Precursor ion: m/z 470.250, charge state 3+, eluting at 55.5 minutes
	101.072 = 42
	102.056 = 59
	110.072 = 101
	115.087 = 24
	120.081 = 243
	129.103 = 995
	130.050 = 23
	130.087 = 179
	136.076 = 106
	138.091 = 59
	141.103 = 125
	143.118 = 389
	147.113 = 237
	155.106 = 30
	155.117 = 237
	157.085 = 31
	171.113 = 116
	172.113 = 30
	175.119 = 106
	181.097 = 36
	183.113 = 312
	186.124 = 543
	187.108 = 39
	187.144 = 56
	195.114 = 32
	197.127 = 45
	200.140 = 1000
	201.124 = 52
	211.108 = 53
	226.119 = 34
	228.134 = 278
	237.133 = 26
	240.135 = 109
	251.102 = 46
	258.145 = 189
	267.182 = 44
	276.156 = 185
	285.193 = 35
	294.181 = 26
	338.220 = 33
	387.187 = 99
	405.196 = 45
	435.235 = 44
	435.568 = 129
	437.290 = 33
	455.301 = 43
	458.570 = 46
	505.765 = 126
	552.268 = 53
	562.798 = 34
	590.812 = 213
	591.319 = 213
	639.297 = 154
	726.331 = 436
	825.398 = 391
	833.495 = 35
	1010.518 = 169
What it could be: {"NLGIGKVSSFEEK picked at isotope +1": "70%", "N[Deamidated]LGIGKVSSFEEK": "20%"}
From protein: Malate dehydrogenase, mitochondrial (MDH2, P40926) | Position in protein: 302-314 | Protein's organism: Homo sapiens
Annotated peaks for the leading candidate:
102.056	immonium E
120.081	immonium F
129.103	y1-H2O
130.087	y1-NH3
143.118	LG-CO internal
147.113	y1
171.113	LG internal
186.124	GK internal
187.108	VS internal
200.140	a2
211.108	b2-NH3
228.134	b2
258.145	y2-H2O
276.156	y2
285.193	GKV internal
387.187	y3-H2O
405.196	y3
505.765	y9²⁺
552.268	y4
590.812	y11²⁺
591.319	y11²⁺ iso1
639.297	y5
726.331	y6
825.398	y7
1010.518	y9

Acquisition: Source species: Homo sapiens. Sample conditions: material: peripheral blood mononuclear cells; treatment: inflammatory stimulation plus dexamethasone; extract: cytoplasmic proteins. Protease for the digest: trypsin. Fragmented by HCD.